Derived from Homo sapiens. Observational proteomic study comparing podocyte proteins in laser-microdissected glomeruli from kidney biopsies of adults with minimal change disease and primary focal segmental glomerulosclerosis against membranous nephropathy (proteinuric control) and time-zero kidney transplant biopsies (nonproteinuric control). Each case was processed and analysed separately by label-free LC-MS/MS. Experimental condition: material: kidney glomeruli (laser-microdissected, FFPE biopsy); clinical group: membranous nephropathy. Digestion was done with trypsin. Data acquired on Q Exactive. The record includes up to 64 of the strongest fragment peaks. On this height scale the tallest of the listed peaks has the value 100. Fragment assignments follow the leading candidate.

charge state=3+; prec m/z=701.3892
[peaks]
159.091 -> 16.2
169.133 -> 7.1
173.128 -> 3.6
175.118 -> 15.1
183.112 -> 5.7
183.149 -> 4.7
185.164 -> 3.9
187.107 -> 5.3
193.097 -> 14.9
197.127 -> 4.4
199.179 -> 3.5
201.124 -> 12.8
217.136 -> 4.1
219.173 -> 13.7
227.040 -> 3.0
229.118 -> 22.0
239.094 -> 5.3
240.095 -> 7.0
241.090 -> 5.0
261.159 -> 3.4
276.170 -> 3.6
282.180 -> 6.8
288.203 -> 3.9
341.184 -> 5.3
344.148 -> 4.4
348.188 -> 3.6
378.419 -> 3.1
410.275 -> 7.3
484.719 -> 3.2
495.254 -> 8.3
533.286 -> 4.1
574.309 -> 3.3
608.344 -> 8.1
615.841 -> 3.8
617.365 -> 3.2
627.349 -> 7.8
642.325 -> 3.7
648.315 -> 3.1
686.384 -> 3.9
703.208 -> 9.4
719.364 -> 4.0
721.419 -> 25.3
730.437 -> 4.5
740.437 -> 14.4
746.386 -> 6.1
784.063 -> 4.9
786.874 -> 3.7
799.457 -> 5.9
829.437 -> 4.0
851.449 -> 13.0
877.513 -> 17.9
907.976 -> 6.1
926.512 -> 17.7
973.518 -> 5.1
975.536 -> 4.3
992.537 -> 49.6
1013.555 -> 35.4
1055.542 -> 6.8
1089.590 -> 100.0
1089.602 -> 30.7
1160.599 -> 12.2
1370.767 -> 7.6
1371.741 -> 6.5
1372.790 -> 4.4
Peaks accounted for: y11+ at 1089.590, y10+ at 992.537, b9+ at 1013.555, y7+ at 721.419, b2+ at 229.118, y9+ at 877.513, a2+ at 201.124, y5+ at 495.254, y6+ at 608.344, y14+ at 1370.767, internal KPLA at 410.275, internal PLA at 282.180, y2-NH3+ at 187.107, b7+ at 829.437, internal FK at 276.170, y4+ at 348.188, y3+ at 261.159
Putative peptide: LDVEFKPLAPDGVLLFSGGK (confident, 99%)
Elemental formula: C99H156N22O28
Mass error: -0.1 ppm
Matched intensity: 49%
Bonds covered: 11 of 19
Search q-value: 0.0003
Protein match: Basement membrane-specific heparan sulfate proteoglycan core protein (HSPG2, P98160)
Location: 3953-3972
Order not fixed by the main ion series: L1-D2, V3-K6, L8-A9, G12-V13, G18-K20